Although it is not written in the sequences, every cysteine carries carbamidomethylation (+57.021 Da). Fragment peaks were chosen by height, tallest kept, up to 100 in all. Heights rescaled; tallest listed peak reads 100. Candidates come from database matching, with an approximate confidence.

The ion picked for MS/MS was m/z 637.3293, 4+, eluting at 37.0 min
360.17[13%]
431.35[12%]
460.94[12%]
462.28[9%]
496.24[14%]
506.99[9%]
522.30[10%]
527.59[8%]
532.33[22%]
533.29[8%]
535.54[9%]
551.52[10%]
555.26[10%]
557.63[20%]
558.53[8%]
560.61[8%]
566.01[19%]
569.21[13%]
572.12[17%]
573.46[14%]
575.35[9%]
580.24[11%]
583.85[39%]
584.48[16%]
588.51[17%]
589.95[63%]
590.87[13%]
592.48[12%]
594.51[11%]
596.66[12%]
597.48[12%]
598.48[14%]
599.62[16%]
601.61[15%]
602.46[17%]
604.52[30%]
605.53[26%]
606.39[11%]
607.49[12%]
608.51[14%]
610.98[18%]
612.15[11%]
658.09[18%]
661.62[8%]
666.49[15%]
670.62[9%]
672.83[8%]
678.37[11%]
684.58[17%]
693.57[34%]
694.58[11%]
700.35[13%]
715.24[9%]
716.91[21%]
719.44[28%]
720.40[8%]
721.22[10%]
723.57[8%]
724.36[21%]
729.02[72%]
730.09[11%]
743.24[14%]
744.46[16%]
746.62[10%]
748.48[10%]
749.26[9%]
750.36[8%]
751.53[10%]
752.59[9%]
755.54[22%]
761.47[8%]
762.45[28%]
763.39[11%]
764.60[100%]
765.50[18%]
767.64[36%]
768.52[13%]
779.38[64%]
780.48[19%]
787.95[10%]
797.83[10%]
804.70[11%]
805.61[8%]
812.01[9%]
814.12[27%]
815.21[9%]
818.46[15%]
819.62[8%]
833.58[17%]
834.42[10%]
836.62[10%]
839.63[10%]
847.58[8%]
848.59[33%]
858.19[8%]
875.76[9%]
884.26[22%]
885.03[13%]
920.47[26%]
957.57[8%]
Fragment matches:
360.17 → y3
431.35 → y4
532.33 → y5
762.45 → y7
833.58 → y8
920.47 → y9
767.64 → y16++
496.24 → b4
779.38 → b7
658.09 → b12++
693.57 → b13++
729.02 → b14++
764.60 → b15++
814.12 → b16++
957.57 → b19++
761.47 → b7-H2O
589.95 → y18+++ or b18-H2O+++
533.29 → y5 isotope
763.39 → y7 isotope
780.48 → b7 isotope
834.42 → y8 isotope
Match: RHSDVALPHTEAAAAVSAETTAGKR
Confidence: near certain, 99%
Alternative assignments: none in contention
Modifications: none; Formula: C106H176N36O37; Theoretical neutral mass: 2545.2997 Da; Error: -4.6 ppm; Matched intensity: 37%; Bonds covered: 14 of 24; Neutral mass: 2545.288 Da

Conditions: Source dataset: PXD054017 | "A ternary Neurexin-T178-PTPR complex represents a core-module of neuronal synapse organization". Species listed for the study: Mus musculus and Rattus norvegicus. Conditions of this sample: material: brain membrane fraction; treatment: affinity purification with anti-NRX1A; method: Orbitrap Elite, CID top10. Protease for the digest: trypsin. The fragments were produced by CID. Expect fragment mass errors of up to 0.5 m/z.